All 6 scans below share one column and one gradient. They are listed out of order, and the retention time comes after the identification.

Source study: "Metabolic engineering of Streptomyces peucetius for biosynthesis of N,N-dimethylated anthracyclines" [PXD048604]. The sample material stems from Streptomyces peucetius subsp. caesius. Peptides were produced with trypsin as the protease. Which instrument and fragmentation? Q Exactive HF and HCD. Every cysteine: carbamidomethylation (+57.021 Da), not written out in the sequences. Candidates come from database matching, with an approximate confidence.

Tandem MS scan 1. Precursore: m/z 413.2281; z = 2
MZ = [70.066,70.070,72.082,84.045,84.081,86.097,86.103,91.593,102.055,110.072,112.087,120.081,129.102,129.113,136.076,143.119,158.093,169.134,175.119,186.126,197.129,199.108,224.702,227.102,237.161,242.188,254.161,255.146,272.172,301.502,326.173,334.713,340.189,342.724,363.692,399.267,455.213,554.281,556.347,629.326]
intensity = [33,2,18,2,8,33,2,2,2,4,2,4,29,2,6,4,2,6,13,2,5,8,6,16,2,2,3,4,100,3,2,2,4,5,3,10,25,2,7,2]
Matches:
- VPELDPR	probable, 95%
Peak labels: 272.172 = y2; 86.097 = L/I immonium; 70.066 = P immonium; 455.213 = internal PELD; 72.082 = V immonium; 227.102 = internal PE; 175.119 = y1; 199.108 = internal PE-CO; 169.134 = a2; 197.129 = b2; 255.146 = y2-NH3; 340.189 = internal PEL; 363.692 = y6 2+; 254.161 = y2-H2O; 554.281 = b5; 112.087 = R-NH3 immonium; 629.326 = y5; 84.045 = E-H2O immonium; 102.055 = E immonium; 129.113 = R immonium; 326.173 = b3; 158.093 = y1-NH3
RT (min): 28.2

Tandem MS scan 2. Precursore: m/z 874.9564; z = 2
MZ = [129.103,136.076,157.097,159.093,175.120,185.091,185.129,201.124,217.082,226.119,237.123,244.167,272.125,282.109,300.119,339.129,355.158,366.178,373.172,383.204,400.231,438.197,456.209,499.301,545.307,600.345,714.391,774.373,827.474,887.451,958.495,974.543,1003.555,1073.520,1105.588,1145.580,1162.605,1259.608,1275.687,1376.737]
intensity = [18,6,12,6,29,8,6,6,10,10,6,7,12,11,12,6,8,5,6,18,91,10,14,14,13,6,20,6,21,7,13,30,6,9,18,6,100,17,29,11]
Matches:
- GVDTTIGMFLNTVPQR	confident, 99%
Peak labels: 1162.605 = y10; 400.231 = y3; 974.543 = y8; 175.120 = y1; 1275.687 = y11; 827.474 = y7; 714.391 = y6; 1105.588 = y9; 383.204 = y3-NH3; 129.103 = a2; 456.209 = b5-H2O; 499.301 = y4; 272.125 = b3; 157.097 = b2; 1376.737 = y12; 226.119 = internal PQ; 217.082 = internal DT; 355.158 = b4-H2O; 600.345 = y5; 373.172 = b4; 201.124 = internal TV; 1145.580 = y10-NH3
RT (min): 61.5

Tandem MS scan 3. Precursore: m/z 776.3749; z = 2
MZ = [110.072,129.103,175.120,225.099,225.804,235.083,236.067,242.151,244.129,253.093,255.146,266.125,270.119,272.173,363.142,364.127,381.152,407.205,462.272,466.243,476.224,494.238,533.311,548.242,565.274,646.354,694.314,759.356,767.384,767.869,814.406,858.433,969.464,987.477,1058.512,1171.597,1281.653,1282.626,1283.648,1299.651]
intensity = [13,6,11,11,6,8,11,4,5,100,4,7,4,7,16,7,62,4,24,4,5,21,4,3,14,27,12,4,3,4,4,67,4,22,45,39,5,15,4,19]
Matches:
- DHQLAEPDTTATPR	confident, 99%
Peak labels: 253.093 = b2; 858.433 = y8; 381.152 = b3; 1058.512 = y10; 1171.597 = y11; 646.354 = y6; 987.477 = y9; 494.238 = b4; 1299.651 = y12; 363.142 = b3-H2O; 1282.626 = y12-NH3; 565.274 = b5; 110.072 = H immonium; 694.314 = b6; 175.120 = y1; 225.099 = a2; 235.083 = b2-H2O; 266.125 = internal HQ; 364.127 = b3-NH3; 272.173 = y2; 476.224 = b4-H2O; 1281.653 = y12-H2O; 969.464 = y9-H2O; 242.151 = internal QL; 466.243 = a4; 255.146 = y2-NH3; 767.869 = p-NH3 2+; 548.242 = b5-NH3
RT (min): 23.7

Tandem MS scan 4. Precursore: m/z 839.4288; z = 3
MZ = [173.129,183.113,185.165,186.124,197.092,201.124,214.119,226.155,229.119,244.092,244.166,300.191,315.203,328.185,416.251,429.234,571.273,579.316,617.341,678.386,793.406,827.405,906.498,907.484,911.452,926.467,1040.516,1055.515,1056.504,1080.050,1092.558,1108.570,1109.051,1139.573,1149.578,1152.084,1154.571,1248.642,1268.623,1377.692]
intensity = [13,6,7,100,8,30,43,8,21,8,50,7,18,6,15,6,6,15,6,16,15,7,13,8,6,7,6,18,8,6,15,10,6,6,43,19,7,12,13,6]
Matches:
- NVSGPGGDRTVVEVGGEIDVYTAPK	confident, 99%
Peak labels: 186.124 = a2; 244.166 = y2; 214.119 = b2; 1149.578 = y11; 201.124 = internal TV; 229.119 = internal VE; 1152.084 = y23 2+; 315.203 = y3; 678.386 = y6; 579.316 = y5; 793.406 = y7; 416.251 = y4; 1092.558 = y10; 1268.623 = b13; 173.129 = internal TV-CO; 906.498 = y8; 1248.642 = y12; 1108.570 = y22 2+; 244.092 = internal GGE; 226.155 = y2-H2O; 197.092 = b2-NH3; 300.191 = internal TVV; 1139.573 = b12; 429.234 = internal TVVE; 183.113 = internal TV-H2O; 1377.692 = y13; 328.185 = internal VVE; 1080.050 = y21 2+; 1040.516 = b11
RT (min): 46.0

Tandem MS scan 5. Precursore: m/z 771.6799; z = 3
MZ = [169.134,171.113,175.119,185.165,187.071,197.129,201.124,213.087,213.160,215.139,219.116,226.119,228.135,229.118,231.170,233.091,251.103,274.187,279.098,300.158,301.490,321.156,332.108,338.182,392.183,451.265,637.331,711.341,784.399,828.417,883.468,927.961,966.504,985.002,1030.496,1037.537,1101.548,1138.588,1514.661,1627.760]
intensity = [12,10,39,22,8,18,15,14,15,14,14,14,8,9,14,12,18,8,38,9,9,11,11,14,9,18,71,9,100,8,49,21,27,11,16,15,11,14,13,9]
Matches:
- YDLSEDASTETAM[Oxidation]VFGELYR	confident, 99%
Peak labels: 784.399 = y6; 637.331 = y5; 883.468 = y7; 175.119 = y1; 279.098 = b2; 966.504 = y8-CH4SO; 251.103 = a2; 451.265 = y3; 1030.496 = y8; 201.124 = internal LS; 1037.537 = y9-CH4SO; 1138.588 = y10-CH4SO; 338.182 = y2; 1101.548 = y9; 332.108 = internal SED; 321.156 = y2-NH3; 229.118 = internal DL; 392.183 = b3; 300.158 = internal GEL; 187.071 = internal DA
RT (min): 62.9

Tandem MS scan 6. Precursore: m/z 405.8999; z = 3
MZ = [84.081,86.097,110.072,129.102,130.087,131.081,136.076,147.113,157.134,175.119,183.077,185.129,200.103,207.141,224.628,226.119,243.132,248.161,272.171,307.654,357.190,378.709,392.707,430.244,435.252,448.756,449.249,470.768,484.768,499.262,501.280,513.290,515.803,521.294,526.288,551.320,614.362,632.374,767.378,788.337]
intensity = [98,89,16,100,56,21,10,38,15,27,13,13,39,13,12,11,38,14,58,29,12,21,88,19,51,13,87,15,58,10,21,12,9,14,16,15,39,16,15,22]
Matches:
- GRRDEVAIATK	confident, 99%
Peak labels: 129.102 = y1-H2O; 84.081 = K-NH3 immonium; 86.097 = L/I immonium; 392.707 = b7 2+; 449.249 = b8 2+; 484.768 = b9 2+; 130.087 = y1-NH3; 243.132 = b4 2+; 147.113 = y1; 307.654 = b5 2+; 526.288 = b10-H2O 2+; 767.378 = b7-NH3; 157.134 = internal AI-CO; 248.161 = y2; 185.129 = internal AI; 357.190 = b6 2+
RT (min): 19.1